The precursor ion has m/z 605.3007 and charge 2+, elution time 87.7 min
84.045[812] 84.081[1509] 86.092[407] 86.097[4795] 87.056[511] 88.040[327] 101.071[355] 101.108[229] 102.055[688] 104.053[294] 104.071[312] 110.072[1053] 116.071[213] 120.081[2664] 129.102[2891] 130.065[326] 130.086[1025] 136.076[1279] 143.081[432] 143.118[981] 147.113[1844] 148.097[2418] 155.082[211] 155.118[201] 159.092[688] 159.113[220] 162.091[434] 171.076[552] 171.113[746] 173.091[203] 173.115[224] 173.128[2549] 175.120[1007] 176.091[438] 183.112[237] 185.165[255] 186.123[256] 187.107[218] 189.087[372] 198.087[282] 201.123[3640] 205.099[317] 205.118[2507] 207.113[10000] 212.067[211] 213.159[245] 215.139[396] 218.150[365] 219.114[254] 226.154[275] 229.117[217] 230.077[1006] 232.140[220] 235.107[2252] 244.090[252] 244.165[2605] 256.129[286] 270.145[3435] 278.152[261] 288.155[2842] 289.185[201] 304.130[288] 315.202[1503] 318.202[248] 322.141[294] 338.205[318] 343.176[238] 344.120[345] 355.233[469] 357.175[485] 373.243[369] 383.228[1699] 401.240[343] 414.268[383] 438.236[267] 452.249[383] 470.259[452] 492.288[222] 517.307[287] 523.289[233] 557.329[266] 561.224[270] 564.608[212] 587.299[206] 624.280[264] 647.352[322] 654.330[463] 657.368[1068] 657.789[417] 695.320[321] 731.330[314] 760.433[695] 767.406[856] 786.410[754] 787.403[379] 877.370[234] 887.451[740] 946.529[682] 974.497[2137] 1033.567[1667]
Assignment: DNNVIMAYAAK
Match confidence: 99%
PTMs: none | Monoisotopic mass: 1208.5860 Da | Cleavages seen: 9 of 10 | Observed mass: 1208.587 Da | Order taken from the database: D1-N2
Ions assigned: 147.113 y1; 218.150 y2; 289.185 y3; 452.249 y4; 523.289 y5; 654.330 y6; 767.406 y7; 230.077 b2; 344.120 b3; 129.102 y1-H2O; 130.086 y1-NH3; 201.123 y2-NH3; 212.067 b2-H2O; 88.040 a1; 84.081 imm(K-NH3); 86.097 imm(L/I); 87.056 imm(N); 101.108 imm(K); 104.053 imm(M); 136.076 imm(Y)
Likely co-fragmented peptide: SFSTEGWVAPK, 2+, precursor 604.80. Ions: 235.107 b2; 244.165 y2; 315.202 y3; 322.141 b3; 414.268 y4; 657.368 y6; 786.410 y7; 974.497 y9

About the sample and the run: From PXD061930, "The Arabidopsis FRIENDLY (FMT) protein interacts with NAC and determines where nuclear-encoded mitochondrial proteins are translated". Sample organism: Arabidopsis thaliana. Protease used: trypsin. Instrument: Q Exactive Plus.